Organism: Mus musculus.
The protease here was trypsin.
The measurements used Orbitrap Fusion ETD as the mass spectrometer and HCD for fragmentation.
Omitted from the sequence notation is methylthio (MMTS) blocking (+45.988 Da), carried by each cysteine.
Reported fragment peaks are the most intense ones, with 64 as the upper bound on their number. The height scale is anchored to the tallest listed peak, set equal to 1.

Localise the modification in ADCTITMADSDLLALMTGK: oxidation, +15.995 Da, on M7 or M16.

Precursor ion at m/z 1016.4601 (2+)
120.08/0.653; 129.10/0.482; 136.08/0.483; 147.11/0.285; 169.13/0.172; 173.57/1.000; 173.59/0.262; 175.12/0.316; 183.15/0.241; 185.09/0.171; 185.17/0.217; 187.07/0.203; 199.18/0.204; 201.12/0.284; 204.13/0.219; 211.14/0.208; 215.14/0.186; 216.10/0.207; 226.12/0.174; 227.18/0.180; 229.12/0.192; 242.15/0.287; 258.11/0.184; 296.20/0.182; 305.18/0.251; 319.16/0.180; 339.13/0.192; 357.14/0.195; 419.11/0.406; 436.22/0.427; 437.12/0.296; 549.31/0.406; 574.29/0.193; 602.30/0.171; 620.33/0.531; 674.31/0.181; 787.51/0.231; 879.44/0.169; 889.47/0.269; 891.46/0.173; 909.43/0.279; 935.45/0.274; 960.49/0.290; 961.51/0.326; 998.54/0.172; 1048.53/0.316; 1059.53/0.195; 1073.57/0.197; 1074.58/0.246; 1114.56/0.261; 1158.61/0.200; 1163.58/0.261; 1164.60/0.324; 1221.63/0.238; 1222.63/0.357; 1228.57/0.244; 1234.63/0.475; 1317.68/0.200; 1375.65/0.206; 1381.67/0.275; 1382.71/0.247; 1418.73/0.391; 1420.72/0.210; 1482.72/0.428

It is on M7, making the peptide ADCTITM[Oxidation]ADSDLLALMTGK. On the basis of y4 at 436.22, y5 at 549.31 and y12 at 1234.63, the site that fits is M7, not M16.

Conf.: confident
Annotation:
129.10  y1-H2O
1234.63  y12
1482.72  y14
436.22  y4
549.31  y5
419.11  b4-H2O
437.12  b4
147.11  y1
1381.67  y13
1163.58  y11
305.18  y3
204.13  y2
187.07  b2